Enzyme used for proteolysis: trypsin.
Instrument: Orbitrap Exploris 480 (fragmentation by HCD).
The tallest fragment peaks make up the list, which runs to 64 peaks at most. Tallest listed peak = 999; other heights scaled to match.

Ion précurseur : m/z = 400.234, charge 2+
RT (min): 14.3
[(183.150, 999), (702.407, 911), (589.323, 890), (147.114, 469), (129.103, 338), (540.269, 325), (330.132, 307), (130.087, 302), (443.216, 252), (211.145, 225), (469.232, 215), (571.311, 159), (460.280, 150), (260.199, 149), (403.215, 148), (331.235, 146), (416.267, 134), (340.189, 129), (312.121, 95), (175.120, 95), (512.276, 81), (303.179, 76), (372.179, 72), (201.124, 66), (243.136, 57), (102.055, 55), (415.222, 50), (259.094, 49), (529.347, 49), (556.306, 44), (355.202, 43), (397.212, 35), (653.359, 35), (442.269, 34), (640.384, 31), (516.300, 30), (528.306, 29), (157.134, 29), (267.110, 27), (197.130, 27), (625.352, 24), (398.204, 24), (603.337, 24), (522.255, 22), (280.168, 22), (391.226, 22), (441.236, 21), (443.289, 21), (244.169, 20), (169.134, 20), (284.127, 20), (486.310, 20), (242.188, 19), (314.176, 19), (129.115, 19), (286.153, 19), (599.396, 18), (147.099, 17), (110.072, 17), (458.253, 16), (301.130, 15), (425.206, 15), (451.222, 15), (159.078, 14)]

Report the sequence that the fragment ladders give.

For precursor m/z 400.234 and charge 2+: neutral mass 798.453 Da.

y series, read from the C-terminus, starting from water plus a proton (19.018):
y1 147.114: +128.096 = K
y2 260.199: +113.085 = L/I
y3 331.235: +71.036 = A
y4 460.280: +129.045 = E
y5 589.323: +129.043 = E
y6 702.407: +113.084 = L/I
MH+ minus the last y ion: 97.05 = P

b ladder from the N-terminus, baseline proton = 1.007:
b2 211.145: +210.138 = a gap (could be L/I + P, in either order)
b3 340.189: +129.044 = E
b4 469.232: +129.043 = E
b5 540.269: +71.037 = A
b6 653.359: +113.090 = L/I
The whole peptide (MH+ - H2O) lies 128.09 above the last b ion, matching K

For the matched peptide, PIEEAIK, the calculated mass is 798.449 Da. The mass differences alone cannot distinguish L from I.

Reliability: 0.99
Peak labels:
  147.114 y1
  260.199 y2
  331.235 y3
  460.280 y4
  589.323 y5
  702.407 y6
  211.145 b2
  340.189 b3
  469.232 b4
  540.269 b5
  653.359 b6
  129.103 y1-H2O
  130.087 y1-NH3
  242.188 y2-H2O
  442.269 y4-H2O
  571.311 y5-H2O
  451.222 b4-H2O
  522.255 b5-H2O
  183.150 a2
  441.236 a4
  512.276 a5
  391.226 prec-H2O++
  243.136 int. IE
  259.094 int. EE
  312.121 int. EEA-H2O
  314.176 int. EAI
  330.132 int. EEA
  372.179 int. IEE
  443.216 int. IEEA
  102.055 imm. E